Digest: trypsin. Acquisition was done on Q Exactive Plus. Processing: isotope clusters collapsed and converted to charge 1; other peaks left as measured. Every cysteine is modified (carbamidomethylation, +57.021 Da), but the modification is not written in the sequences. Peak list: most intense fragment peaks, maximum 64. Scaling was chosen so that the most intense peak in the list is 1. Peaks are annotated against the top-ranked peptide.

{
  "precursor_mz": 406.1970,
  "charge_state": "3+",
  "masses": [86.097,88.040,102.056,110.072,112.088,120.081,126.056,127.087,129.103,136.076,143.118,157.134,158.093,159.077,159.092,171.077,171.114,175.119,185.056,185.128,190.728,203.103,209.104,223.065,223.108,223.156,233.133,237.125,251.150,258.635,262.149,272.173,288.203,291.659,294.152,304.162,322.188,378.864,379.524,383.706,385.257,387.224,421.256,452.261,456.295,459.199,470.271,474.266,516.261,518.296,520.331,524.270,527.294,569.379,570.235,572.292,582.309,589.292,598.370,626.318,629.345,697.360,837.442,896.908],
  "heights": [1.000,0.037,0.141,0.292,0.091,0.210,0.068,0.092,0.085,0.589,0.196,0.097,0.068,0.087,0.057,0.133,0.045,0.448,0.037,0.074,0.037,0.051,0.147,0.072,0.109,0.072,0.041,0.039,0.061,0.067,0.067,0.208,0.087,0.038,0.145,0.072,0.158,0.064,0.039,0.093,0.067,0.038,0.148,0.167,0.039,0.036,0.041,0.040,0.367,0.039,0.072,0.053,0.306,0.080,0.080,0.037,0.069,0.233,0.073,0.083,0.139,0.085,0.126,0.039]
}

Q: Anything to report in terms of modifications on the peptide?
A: Yes, namely oxidation on M8.

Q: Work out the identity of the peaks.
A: 175.119: y1, 272.173: y2, 516.261: y4, 258.635: y4^2+, 629.345: y5, 383.706: y6^2+, 837.442: y7, 158.093: y1-NH3, 452.261: y4-CH4SO, 570.235: b5-H2O, 102.056: a1, 209.104: int. AH, 223.156: int. HL-CO, 251.150: int. HL, 322.188: int. AHL, 459.199: int. SYAH, 86.097: Imm-L/I, 110.072: Imm-H, 112.088: Imm-R-NH3, 136.076: Imm-Y

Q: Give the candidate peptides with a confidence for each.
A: ESYAHLPM[Oxidation]PR, probability 99%